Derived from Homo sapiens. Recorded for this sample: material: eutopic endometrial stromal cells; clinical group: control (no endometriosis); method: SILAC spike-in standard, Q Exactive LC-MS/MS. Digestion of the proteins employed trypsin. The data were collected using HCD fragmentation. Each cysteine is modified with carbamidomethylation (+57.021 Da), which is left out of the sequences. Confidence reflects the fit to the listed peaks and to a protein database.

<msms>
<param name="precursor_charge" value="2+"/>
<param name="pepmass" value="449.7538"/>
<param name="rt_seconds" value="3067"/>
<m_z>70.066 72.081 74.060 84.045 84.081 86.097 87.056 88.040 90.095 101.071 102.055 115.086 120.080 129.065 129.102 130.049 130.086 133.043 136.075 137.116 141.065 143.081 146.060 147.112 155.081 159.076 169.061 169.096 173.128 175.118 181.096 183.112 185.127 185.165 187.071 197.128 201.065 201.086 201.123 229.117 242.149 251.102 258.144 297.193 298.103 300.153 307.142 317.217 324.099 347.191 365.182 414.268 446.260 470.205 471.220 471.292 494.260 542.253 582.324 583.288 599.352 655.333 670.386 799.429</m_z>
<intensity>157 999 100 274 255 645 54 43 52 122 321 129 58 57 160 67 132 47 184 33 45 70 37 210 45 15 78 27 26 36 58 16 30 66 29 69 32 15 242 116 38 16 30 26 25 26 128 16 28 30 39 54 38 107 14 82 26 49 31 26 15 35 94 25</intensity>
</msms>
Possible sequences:
  VQ(+0.98)AQGPGLK (high, 99%)
Mods: deamidation on Q2
Cleavages seen: 7 of 8
Protein match: Filamin-B (FLNB, O75369)
Residues: 1331-1339
Protein's organism: Homo sapiens
Precursor neutral mass: 897.493 Da
Annotated peaks: Imm-P at 70.066, Imm-V at 72.081, Imm-Q-17 at 84.045, Imm-K-17 at 84.081, Imm-L/I at 86.097, Imm-Q at 101.071, y1-18 at 129.102, y1-17 at 130.086, y1 at 147.112, int GP at 155.081, int Q(+0.98)A at 201.086, a2 at 201.123, b2 at 229.117, b3 at 300.153, y3 at 317.217, y4 at 414.268, y5 at 471.292, y6-17 at 582.324, y6 at 599.352, y7 at 670.386, y8 at 799.429